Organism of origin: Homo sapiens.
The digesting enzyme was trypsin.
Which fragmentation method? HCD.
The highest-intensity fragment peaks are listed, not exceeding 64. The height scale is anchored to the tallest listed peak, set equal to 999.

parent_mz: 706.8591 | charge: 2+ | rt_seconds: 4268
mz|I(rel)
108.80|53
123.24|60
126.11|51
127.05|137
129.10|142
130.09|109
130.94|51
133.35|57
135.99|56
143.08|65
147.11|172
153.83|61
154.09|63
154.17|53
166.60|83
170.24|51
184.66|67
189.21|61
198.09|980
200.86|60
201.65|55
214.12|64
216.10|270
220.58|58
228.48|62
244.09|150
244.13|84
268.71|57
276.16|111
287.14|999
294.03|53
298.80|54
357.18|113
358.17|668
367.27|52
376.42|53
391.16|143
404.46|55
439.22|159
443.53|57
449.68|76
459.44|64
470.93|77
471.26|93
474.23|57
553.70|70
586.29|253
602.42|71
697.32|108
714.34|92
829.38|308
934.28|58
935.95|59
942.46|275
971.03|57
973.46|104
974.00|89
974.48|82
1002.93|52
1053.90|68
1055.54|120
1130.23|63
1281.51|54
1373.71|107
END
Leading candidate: [Carbamyl]-TAAALLDQFYEK
ID confidence: 99%
Monoisotopic mass: 1411.6983 Da
Precursor error: +3.8 ppm
Intensity explained: 67%
Source protein: Sushi repeat-containing protein SRPX (SRPX, P78539)
Residues: 328-339
Protein's organism: Homo sapiens
Precursor neutral mass: 1411.704 Da
Order not fixed by the main ion series: T1-A2
Peak labels: {"129.10": "y1-H2O", "130.09": "y1-NH3", "143.08": "int AA", "147.11": "y1", "198.09": "b2-H2O", "214.12": "int AAA", "216.10": "b2", "244.09": "int DQ", "276.16": "y2", "287.14": "b3", "357.18": "int LDQ", "358.17": "b4", "391.16": "int DQF", "439.22": "y3", "471.26": "b5", "586.29": "y4", "697.32": "y5-NH3", "714.34": "y5", "829.38": "y6", "942.46": "y7", "974.48": "b9", "1055.54": "y8"}